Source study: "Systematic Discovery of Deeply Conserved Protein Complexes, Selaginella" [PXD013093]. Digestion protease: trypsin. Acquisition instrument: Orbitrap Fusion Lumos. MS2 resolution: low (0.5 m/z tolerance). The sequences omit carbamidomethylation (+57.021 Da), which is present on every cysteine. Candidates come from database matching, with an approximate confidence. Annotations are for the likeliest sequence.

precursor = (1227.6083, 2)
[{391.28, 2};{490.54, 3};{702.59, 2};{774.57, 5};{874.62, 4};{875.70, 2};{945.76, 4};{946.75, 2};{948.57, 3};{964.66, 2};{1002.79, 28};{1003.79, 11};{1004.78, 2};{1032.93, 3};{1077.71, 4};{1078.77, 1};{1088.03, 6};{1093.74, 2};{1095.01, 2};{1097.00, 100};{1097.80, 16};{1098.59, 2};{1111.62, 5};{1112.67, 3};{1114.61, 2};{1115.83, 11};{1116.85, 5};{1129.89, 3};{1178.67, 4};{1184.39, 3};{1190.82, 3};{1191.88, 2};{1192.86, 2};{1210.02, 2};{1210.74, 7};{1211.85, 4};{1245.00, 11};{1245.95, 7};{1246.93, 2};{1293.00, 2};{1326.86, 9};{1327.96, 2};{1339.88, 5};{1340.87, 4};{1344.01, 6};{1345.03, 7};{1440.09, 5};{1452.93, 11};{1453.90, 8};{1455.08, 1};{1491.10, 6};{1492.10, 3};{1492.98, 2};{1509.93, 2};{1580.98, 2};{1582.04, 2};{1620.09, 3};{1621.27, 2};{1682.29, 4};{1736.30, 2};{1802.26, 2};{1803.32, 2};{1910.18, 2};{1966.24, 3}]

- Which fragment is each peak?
  - y4, 490.54
- y8, 874.62
- y8 13C, 875.70
- y9, 945.76
- b9, 964.66
- y10, 1002.79
- y10 13C, 1003.79
- b10-18, 1093.74
- y21^2, 1097.00
- b10, 1111.62
- b10 13C, 1112.67
- y11, 1115.83
- y11 13C, 1116.85
- b11-18, 1192.86
- b11, 1210.74
- b11 13C, 1211.85
- y12, 1245.00
- y12 13C, 1245.95
- y13-17, 1326.86
- y13-17 13C, 1327.96
- b12, 1339.88
- b12 13C, 1340.87
- y13, 1344.01
- b13, 1452.93
- b13 13C, 1453.90
- y14, 1491.10
- y14 13C, 1492.10
- b14, 1509.93
- b15, 1580.98
- b15 13C, 1582.04
- y15, 1620.09
- y15 13C, 1621.27
- y19, 1966.24

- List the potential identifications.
  VYPEGSSDEFVEIGAGDLVVFPK
Conf.: 0.99
Also possible: none

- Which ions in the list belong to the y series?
  y4, y8, y9, y10, y11, y12, y13, y14, y15, y19 and y21.